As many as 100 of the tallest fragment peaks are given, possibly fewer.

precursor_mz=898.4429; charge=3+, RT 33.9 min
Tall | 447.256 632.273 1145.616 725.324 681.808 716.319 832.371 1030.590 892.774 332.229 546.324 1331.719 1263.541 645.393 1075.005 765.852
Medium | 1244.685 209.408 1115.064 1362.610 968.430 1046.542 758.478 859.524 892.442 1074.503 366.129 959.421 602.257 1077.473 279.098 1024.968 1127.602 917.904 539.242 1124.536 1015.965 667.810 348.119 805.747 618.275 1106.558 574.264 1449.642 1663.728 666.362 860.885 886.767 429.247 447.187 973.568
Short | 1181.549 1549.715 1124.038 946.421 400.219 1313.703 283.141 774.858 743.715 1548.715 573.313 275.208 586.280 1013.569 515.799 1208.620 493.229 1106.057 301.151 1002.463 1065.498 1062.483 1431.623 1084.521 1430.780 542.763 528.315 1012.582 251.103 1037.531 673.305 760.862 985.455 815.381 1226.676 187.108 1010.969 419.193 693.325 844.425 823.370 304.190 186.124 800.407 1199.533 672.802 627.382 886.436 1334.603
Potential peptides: {"YDSVHGRFDGEVSVDGNTLVVN(deam)GKK": 0.99}
Chemical formula: C116H181N33O41
Intensity explained: 89%
Bonds covered: 19 of 24
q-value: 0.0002
Protein's organism: Cupriavidus necator
Order not shown by the fragments: Y1-D2, G6-R7, F8-D9, G10-E11
Fragment matches: GK internal (186.124), SV internal (187.108), a2 (251.103), y2 (275.208), b2 (279.098), N(deam)GK internal (301.151), y3 (332.229), b3-H2O (348.119), b3 (366.129), VN(deam)GK internal (400.219), y4-H2O (429.247), b4-H2O (447.187), y4 (447.256), y10 2+ (515.799), b9 2+ (539.242), y5 (546.324), y11 2+ (573.313), a5 (574.264), b5 (602.257), b11 2+ (632.273), y6 (645.393), y13 2+ (666.362), b12-H2O 2+ (672.802), b12 2+ (681.808), b13-H2O 2+ (716.319), b13 2+ (725.324), y7 (758.478), b14-H2O 2+ (765.852), b14 2+ (774.858), y16-NH3 2+ (800.407), y23 3+ (805.747), b7 (815.381), b15-H2O 2+ (823.370), b15 2+ (832.371), y8 (859.524), b16 2+ (860.885), prec-H2O 3+ (892.442), prec-NH3 3+ (892.774), b17 2+ (917.904), b18-H2O 2+ (959.421), b18 2+ (968.430), y9 (973.568), y10-H2O (1012.582), y10-NH3 (1013.569), b19-H2O 2+ (1015.965), b19 2+ (1024.968), y10 (1030.590), y20-H2O 2+ (1037.531), y20 2+ (1046.542), b20-H2O 2+ (1065.498), b20 2+ (1074.503), b20 2+ 13C (1075.005), b9 (1077.473), y21-H2O 2+ (1106.057), y21-NH3 2+ (1106.558), y21 2+ (1115.064), b21 2+ (1124.038), b21 2+ 13C (1124.536), y11-H2O (1127.602), y11 (1145.616), b22 2+ (1181.549), y12-H2O (1226.676), y12 (1244.685), b11 (1263.541), y13-H2O (1313.703), y13 (1331.719), b12 (1362.610), y14 (1430.780), b13-H2O (1431.623), b13 (1449.642), b14 (1548.715), b14 13C (1549.715), b15 (1663.728)

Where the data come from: Source organism: Cupriavidus necator H16. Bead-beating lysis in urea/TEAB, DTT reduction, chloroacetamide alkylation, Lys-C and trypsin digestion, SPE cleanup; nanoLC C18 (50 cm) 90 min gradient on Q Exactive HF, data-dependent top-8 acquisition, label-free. Sample details: strain: H16 (DSM 428); genome: GCA_000009285.2; material: whole cells; setting: chemostat steady state; medium: minimal medium, ammonium limitation (fructose carbon source); dilution rate: 0.20 per hour. The protein sample was treated with trypsin for digestion. The peptide ions were fragmented by HCD; the mass spectrometer was Q Exactive HF.